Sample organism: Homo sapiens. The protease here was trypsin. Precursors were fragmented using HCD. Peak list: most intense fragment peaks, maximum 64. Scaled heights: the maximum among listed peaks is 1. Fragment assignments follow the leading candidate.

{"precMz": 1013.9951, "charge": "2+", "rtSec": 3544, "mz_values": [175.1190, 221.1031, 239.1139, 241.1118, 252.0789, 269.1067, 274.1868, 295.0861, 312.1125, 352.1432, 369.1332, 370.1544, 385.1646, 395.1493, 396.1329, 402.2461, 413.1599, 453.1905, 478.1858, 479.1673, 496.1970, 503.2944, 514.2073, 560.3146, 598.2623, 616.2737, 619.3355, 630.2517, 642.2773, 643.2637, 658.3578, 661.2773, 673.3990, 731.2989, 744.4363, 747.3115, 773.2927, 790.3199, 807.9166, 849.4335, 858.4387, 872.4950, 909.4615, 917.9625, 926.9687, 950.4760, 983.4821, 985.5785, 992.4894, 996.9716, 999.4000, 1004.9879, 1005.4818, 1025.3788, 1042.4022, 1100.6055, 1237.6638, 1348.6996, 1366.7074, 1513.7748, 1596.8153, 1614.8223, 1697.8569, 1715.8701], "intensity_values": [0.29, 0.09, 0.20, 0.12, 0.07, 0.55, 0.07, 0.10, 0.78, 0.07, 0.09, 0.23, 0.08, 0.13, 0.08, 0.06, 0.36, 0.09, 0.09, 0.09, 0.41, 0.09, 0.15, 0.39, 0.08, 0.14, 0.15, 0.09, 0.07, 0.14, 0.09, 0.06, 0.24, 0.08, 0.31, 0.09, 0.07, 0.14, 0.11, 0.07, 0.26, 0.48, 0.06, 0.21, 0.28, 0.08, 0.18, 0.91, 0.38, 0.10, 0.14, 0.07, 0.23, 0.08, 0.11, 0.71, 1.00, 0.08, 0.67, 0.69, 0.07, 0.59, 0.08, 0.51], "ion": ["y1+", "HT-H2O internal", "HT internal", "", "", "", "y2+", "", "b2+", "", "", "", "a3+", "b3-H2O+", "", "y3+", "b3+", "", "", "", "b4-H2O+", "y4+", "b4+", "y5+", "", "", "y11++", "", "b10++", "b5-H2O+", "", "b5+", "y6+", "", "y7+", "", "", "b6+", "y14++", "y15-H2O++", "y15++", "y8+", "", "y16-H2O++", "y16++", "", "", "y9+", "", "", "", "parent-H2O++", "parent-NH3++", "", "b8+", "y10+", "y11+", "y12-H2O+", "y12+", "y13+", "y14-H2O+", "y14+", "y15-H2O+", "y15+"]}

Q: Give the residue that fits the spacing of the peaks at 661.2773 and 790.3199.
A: The residue matching the gap of 129.0426 is glutamate (E), residue mass 129.0426.

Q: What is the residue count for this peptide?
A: 17 residues.

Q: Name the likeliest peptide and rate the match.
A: [+43.0058]-MHTTFEHDIQALGTQVR
How sure: 99%